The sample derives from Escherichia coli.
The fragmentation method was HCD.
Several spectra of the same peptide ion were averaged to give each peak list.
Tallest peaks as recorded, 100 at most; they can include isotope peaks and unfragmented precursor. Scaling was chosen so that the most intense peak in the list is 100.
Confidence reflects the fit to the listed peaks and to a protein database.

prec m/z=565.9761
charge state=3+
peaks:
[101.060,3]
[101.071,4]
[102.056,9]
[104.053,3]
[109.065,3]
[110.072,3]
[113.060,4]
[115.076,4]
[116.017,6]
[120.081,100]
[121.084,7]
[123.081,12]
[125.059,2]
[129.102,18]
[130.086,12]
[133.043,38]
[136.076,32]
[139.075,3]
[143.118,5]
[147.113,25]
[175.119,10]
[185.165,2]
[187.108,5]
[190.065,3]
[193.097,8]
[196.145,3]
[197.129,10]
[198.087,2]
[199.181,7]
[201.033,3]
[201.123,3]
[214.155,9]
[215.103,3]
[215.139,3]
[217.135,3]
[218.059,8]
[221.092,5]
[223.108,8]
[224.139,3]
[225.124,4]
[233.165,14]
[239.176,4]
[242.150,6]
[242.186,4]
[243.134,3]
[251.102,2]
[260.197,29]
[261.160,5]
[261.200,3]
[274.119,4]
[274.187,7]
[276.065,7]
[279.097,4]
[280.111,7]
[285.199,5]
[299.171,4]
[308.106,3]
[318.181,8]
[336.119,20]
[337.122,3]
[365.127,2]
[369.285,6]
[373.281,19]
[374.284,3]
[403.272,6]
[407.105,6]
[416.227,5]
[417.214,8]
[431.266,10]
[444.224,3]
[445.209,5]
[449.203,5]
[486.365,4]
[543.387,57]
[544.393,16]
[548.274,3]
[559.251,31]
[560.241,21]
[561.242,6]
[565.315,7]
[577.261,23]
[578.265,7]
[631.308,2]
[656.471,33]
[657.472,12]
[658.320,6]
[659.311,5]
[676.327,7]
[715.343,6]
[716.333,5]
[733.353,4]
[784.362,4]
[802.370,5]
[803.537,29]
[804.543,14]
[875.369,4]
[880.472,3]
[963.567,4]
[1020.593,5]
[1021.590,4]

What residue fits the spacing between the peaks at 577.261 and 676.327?
Gap: 99.066 | Match: valine (V) | Residue mass: 99.068

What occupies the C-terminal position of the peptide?
K, that is, lysine.

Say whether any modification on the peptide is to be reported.
Yes, report carbamidomethylation on C8.

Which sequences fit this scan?
QLGYDVGC(+57.02)FIGIILK (almost certain)

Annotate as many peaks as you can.
120.08: Imm-F
543.39: y5
133.04: Imm-C(cam)
656.47: y6
136.08: Imm-Y
559.25: b5-H2O
260.20: y2
803.54: y7
147.11: y1
577.26: b5
336.12: int. GYD
373.28: y3
129.10: y1-H2O
544.39: y5 13C
804.54: y7 13C
233.17: int. FI-CO
657.47: y6 13C
130.09: y1-NH3
431.27: int. FIGI
214.16: a2
218.06: int. GC(+57.02)
193.10: int. GY-CO
318.18: int. FIG
578.27: b5 13C
121.08: Imm-F 13C
280.11: int. C(+57.02)F-CO
676.33: b6
658.32: b6-H2O
242.15: b2
715.34: b7-H2O
221.09: int. GY
261.16: int. FI
1020.59: y9
449.20: int. LGYD
187.11: int. DV-CO
445.21: b4-NH3
963.57: y8
101.07: a1
733.35: b7
486.37: y4
225.12: b2-NH3
242.19: y2-H2O
299.17: b3
279.10: int. YD
875.37: b8-H2O
1021.59: y9 13C
444.22: b4-H2O
374.28: y3 13C
308.11: int. C(+57.02)F
190.07: int. GC(+57.02)-CO
337.12: int. GYD 13C
261.20: y2 13C
215.10: int. DV
224.14: b2-H2O
365.13: int. GC(+57.02)F
251.10: int. YD-CO

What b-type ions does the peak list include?
b2, b3, b5, b6 and b7.